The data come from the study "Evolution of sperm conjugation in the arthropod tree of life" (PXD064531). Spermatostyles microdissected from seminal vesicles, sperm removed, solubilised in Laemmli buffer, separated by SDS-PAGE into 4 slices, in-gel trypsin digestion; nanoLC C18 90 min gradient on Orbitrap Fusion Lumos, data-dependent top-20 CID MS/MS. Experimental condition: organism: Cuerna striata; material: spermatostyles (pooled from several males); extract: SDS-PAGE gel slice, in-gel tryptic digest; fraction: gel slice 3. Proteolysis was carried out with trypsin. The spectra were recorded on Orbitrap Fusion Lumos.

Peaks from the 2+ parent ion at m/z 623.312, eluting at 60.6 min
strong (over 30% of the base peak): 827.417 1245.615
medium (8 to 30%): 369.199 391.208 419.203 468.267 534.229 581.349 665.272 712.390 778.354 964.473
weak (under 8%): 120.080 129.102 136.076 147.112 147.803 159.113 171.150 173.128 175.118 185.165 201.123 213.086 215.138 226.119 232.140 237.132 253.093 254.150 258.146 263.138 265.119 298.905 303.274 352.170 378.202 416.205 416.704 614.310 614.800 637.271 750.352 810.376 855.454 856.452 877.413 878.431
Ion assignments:
* 175.118 = y1
* 232.140 = y2
* 369.199 = y3
* 468.267 = y4
* 581.349 = y5
* 712.390 = y6
* 827.417 = y7
* 964.473 = y8
* 419.203 = b4
* 534.229 = b5
* 665.272 = b6
* 778.354 = b7
* 877.413 = b8
* 352.170 = y3-17
* 265.119 = b3-17
* 254.150 = a3
* 391.208 = a4
* 637.271 = a6
* 614.310 = parent-18(2+)
* 614.800 = parent-17(2+)
* 1245.615 = parent
* 237.132 = internal VH
* 253.093 = internal HD
Best match: (-17.03)-QGIHDMLVHGR
Probability correct: 0.99
PTMs: cyclisation to pyroglutamate on the N-terminus; Chemical formula: C53H84N18O15S; Monoisotopic mass: 1244.6084 Da; Neutral mass: 1244.609 Da; Stretches of unproven order: Q1-I3